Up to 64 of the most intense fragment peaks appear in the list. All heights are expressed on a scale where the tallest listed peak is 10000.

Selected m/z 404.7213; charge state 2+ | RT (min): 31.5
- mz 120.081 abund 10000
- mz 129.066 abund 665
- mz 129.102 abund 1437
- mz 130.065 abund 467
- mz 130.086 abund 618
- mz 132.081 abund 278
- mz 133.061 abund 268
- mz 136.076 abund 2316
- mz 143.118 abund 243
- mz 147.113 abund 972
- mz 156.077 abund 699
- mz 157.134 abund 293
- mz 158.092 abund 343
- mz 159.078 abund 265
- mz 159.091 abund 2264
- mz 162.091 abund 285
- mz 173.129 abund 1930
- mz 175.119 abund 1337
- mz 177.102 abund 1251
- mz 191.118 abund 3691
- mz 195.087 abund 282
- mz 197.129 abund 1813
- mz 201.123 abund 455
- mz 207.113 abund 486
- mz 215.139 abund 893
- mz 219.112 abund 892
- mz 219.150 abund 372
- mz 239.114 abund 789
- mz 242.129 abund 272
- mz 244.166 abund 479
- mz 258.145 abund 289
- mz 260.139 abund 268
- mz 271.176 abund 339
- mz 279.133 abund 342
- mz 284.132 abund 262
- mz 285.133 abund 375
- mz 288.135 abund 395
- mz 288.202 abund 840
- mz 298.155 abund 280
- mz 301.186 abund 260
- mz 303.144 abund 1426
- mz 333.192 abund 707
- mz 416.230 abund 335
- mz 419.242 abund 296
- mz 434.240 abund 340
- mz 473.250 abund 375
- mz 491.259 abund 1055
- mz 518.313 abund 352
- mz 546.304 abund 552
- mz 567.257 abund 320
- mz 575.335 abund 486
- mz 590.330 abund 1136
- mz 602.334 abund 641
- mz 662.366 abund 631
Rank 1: AFVGTWK
Confidence: near certain, 98%
Mods: none | Chemical formula: C40H57N9O9 | Theoretical neutral mass: 807.4279 Da | Matched intensity: 51% | Bond coverage: 5 of 6 | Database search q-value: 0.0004 | Cleavage: one end was not made by the enzyme
Peaks accounted for: 147.113 y1, 333.192 y2, 434.240 y3, 491.259 y4, 590.330 y5, 219.112 b2, 129.102 y1-H2O, 130.086 y1-NH3, 416.230 y3-H2O, 473.250 y4-H2O, 191.118 a2, 159.078 internal GT, 258.145 internal VGT, 260.139 internal TW-CO, 288.135 internal TW, 120.081 F immonium, 159.091 W immonium

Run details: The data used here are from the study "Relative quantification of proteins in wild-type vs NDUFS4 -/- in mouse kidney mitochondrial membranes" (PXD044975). Species sampled: Mus musculus. The study examines how loss of complex I subunit NDUFS4, in a mouse model of Leigh syndrome, affects complex I structure, assembly and function. This dataset gives label-free relative quantification of proteins in kidney mitochondrial membranes from wild-type and ndufs4 knockout littermates, with repeated injections of one sample per genotype. Sample details: material: kidney mitochondrial membranes; genotype: Ndufs4 knockout (-/-); health: Leigh syndrome model; time: age 4-5 weeks. The protease used was trypsin. The mass spectrometer used was Q Exactive HF, with HCD as the fragmentation method.